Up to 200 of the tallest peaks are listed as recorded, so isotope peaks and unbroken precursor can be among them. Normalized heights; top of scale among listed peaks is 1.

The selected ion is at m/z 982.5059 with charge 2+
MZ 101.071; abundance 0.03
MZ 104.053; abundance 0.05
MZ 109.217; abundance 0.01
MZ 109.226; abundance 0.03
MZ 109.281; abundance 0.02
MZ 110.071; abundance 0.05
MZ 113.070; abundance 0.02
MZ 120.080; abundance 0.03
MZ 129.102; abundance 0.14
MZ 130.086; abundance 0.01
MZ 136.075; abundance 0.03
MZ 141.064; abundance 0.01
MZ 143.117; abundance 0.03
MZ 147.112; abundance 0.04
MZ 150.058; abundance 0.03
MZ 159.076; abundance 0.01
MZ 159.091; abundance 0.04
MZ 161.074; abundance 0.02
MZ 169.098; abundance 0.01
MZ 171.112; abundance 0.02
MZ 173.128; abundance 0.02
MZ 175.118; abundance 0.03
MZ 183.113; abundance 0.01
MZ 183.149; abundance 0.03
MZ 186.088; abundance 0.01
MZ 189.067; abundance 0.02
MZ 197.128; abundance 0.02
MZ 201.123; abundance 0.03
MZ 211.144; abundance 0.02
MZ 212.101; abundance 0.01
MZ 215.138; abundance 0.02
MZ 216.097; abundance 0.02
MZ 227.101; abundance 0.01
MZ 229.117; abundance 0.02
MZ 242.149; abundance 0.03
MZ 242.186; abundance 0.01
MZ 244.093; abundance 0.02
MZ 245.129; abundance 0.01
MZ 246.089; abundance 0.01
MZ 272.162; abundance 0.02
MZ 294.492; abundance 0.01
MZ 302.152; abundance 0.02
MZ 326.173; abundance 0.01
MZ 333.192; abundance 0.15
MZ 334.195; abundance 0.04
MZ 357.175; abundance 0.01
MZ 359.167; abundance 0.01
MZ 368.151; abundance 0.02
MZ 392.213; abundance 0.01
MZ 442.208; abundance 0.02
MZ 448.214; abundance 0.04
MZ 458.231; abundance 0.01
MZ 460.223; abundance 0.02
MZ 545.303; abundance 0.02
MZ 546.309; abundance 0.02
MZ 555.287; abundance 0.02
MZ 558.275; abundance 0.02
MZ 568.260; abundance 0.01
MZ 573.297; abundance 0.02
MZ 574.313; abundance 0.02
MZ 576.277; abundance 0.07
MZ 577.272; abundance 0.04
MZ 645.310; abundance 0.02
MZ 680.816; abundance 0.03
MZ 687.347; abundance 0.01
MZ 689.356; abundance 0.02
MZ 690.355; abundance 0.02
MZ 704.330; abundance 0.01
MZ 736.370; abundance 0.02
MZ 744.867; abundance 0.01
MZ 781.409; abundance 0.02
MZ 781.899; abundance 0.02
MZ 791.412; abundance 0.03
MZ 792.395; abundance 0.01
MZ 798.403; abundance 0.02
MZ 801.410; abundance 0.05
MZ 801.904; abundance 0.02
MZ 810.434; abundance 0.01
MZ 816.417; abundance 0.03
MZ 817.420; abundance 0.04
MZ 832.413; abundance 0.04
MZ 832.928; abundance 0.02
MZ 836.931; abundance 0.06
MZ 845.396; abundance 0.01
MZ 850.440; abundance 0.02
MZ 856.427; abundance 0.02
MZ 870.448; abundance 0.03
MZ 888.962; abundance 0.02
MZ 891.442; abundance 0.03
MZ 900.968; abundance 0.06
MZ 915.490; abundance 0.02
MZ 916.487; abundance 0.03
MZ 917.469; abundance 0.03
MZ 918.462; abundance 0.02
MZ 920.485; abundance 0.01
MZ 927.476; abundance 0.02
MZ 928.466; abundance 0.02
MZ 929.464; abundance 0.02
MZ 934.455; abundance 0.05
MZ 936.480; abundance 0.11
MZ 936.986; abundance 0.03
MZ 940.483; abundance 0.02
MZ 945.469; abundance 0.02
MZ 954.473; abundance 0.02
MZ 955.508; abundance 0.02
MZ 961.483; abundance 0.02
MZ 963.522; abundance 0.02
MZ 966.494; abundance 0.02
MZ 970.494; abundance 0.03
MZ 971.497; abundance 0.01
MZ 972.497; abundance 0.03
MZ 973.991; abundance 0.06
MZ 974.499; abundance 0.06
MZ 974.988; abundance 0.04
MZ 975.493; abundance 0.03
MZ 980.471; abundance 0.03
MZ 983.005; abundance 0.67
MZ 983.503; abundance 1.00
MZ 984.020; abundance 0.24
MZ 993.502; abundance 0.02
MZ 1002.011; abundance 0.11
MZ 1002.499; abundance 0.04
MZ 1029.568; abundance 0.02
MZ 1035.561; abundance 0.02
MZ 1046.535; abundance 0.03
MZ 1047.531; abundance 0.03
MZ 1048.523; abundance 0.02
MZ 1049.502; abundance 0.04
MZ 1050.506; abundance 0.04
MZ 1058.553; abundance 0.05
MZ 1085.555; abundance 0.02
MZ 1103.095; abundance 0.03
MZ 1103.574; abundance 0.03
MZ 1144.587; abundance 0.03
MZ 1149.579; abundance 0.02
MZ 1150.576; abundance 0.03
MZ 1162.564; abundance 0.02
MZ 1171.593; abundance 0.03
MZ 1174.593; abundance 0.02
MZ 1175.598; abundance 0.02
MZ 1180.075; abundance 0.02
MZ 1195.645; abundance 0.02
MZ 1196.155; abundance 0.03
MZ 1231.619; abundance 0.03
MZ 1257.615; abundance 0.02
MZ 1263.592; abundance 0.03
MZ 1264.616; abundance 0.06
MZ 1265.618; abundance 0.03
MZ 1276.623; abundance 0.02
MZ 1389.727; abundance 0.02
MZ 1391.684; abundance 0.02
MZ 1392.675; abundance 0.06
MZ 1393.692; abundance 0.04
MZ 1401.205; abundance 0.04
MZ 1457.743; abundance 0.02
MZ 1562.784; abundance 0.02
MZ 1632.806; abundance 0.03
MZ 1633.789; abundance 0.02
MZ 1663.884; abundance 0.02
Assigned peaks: 147.112 -> y1 | 333.192 -> y2 | 448.214 -> y3 | 576.277 -> y5 | 689.356 -> y6 | 1049.502 -> y9 | 1263.592 -> y11 | 1391.684 -> y12 | 781.409 -> y14^2+ | 189.067 -> b2 | 302.152 -> b3 | 460.223 -> b5 | 573.297 -> b6 | 816.417 -> b8 | 915.490 -> b9 | 1046.535 -> b10 | 1174.593 -> b11 | 129.102 -> y1-H2O | 130.086 -> y1-NH3 | 687.347 -> y12-H2O^2+ | 945.469 -> y17-NH3^2+ | 442.208 -> b5-H2O | 555.287 -> b6-H2O | 798.403 -> b8-H2O | 1257.615 -> b12-H2O | 161.074 -> a2 | 973.991 -> p-NH3^2+ | 242.149 -> internal-IGA | 244.093 -> internal-GAD | 357.175 -> internal-IGAD | 101.071 -> imm(Q) | 104.053 -> imm(M) | 159.091 -> imm(W) | 334.195 -> y2 isotope | 974.499 -> p-NH3^2+ isotope | 1047.531 -> b10 isotope | 1050.506 -> y9 isotope | 1175.598 -> b11 isotope
Call: GMLTGLKDVMQTIGADWK
Match confidence: very high, 99%
Also possible: none
PTMs: none
Error: +3.3 ppm
Intensity explained: 21%
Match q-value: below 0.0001
From protein: Uncharacterized protein (Amuc_0513, B2UNY1)
Taxon: Akkermansia muciniphila
Observed mass: 1962.997 Da
Residues the ladder does not order: G1-M2, G14-A15

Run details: Biological source: Akkermansia muciniphila ATCC BAA-835. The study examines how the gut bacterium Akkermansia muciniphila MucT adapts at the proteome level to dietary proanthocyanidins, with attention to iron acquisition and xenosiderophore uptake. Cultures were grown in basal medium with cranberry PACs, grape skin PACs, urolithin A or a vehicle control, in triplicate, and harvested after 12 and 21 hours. Sample details: strain: MucT (ATCC BAA-835); material: cells; medium: basal medium; treatment: vehicle control; time: 12 h. Proteolytic enzyme: trypsin. Spectra were recorded on Orbitrap Exploris 480 using HCD fragmentation.